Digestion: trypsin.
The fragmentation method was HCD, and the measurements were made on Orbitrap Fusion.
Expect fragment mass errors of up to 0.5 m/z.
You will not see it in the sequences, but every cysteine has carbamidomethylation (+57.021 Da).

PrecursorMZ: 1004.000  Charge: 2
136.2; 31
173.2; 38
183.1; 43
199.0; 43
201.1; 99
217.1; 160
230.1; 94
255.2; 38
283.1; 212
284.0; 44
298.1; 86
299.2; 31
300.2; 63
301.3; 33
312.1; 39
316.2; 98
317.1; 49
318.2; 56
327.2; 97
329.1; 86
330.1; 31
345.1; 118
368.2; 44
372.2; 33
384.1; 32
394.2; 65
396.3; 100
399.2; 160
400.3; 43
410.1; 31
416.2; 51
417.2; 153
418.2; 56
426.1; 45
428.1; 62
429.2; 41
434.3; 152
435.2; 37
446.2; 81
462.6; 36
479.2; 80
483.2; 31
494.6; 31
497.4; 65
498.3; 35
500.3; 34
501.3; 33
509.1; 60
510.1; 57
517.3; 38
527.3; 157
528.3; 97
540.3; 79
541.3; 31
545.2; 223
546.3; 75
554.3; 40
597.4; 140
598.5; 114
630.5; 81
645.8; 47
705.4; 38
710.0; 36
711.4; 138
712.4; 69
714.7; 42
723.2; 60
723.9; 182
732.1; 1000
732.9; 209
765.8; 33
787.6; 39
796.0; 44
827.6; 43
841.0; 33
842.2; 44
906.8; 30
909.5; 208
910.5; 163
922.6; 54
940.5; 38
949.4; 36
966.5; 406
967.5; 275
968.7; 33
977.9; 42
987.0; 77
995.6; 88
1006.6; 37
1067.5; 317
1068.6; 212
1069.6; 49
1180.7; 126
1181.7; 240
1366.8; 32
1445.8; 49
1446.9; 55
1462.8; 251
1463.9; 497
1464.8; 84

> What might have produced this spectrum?
VTDTQPGQLTGPTNGPNGPR (near certain, 99%)

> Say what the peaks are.
732.1 -> y15 2+, 966.5 -> y10, 1067.5 -> y11, 967.5 -> y10 isotope, 1462.8 -> y15, 545.2 -> b5, 1068.6 -> y11 isotope, 909.5 -> y9, 399.2 -> b4-H2O, 527.3 -> b5-H2O, 417.2 -> b4, 597.4 -> y6, 711.4 -> y7, 1180.7 -> y12, 201.1 -> b2, 316.2 -> b3, 329.1 -> y3, 298.1 -> b3-H2O, 540.3 -> y5, 546.3 -> b5 isotope, 712.4 -> y7 isotope, 418.2 -> b4 isotope, 1446.9 -> y15-NH3 isotope, 922.6 -> b9-H2O, 1445.8 -> y15-NH3, 796.0 -> y16 2+, 827.6 -> b8, 183.1 -> b2-H2O, 400.3 -> b4-H2O isotope, 312.1 -> y3-NH3, 173.2 -> a2, 255.2 -> y2-NH3, 940.5 -> b9, 517.3 -> a5, 949.4 -> y10-NH3, 541.3 -> y5 isotope

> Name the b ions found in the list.
b2, b3, b4, b5, b8 and b9.

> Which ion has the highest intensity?
You are looking at y15 2+ at m/z 732.1, which corresponds to the last 15 residues (PGQLTGPTNGPNGPR), charge 2+.

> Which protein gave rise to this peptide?
DUF2147 domain-containing protein (KEC54_18765, A0AAX3WAI9), residues 164 to 183; the same sequence is also encoded elsewhere (other genes: 2).